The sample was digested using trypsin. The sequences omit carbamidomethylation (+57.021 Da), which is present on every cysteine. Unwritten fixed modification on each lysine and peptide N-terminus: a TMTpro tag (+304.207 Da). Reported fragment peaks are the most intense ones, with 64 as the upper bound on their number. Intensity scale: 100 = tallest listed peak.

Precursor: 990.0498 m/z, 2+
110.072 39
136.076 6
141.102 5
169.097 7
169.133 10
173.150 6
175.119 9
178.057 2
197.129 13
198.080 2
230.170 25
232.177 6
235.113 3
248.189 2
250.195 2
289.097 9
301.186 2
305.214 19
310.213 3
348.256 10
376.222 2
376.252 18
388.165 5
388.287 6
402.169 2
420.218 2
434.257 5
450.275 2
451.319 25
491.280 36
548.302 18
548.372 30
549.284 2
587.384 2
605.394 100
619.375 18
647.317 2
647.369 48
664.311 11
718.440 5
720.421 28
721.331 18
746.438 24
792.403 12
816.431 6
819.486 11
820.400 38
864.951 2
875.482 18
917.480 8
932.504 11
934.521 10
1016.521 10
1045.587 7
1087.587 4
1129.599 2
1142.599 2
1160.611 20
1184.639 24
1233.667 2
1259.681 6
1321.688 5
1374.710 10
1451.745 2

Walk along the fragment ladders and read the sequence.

A neutral mass of 1978.085 Da follows from the precursor at m/z 990.0498 with charge 2+.

For the y series, read from the C-terminus and start from water plus a proton (19.018):
y1 451.319: +432.301 = K(+304.21)
y2 548.372: +97.053 = P
y3 605.394: +57.022 = G
y4 720.421: +115.027 = a gap consistent with D
y5 819.486: +99.065 = V
y6 934.521: +115.035 = D
y 1233.667: +299.146 = possibly L/I + W (order not shown)
Intact peptide (MH+) less the final y ion: 745.43 = residues not identified by this step

Reading from the N-terminal end, the b series starts at a proton (1.007):
b1 376.252: +375.245 = A with the terminal +304.21
b2 491.280: +115.028 = D
b3 548.302: +57.022 = G
b4 647.369: +99.067 = V
b5 746.438: +99.069 = V
b6 875.482: +129.044 = E
b7 932.504: +57.022 = G
b8 1045.587: +113.083 = L/I
b9 1160.611: +115.024 = D
b10 1259.681: +99.070 = V
b11 1374.710: +115.029 = a gap consistent with D
Gap between the last b ion and the whole peptide (MH+, less water): 586.37 = residues not identified by this step

The steps fix ADGVVEGLDV[115.029]GPK, where a mass stands for residues that they leave open. L = Leu or Ile.

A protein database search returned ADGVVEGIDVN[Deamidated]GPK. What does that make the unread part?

N[Deamidated] weighs 115.027, for the gap of 115.029.
The whole peptide comes to 1978.087 Da, against 1978.085 measured.

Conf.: 0.99
Peak assignments: [(305.214, "whole tag"), (348.256, "a1"), (376.252, "b1"), (451.319, "y1"), (491.280, "b2"), (548.302, "b3"), (548.372, "y2"), (587.384, "y3-H2O"), (605.394, "y3"), (619.375, "a4"), (647.369, "b4"), (718.440, "a5"), (720.421, "y4"), (746.438, "b5"), (819.486, "y5"), (875.482, "b6"), (932.504, "b7"), (934.521, "y6"), (1045.587, "b8"), (1087.587, "y8-NH3"), (1142.599, "b9-H2O"), (1160.611, "b9"), (1233.667, "y9"), (1259.681, "b10"), (1374.710, "b11")]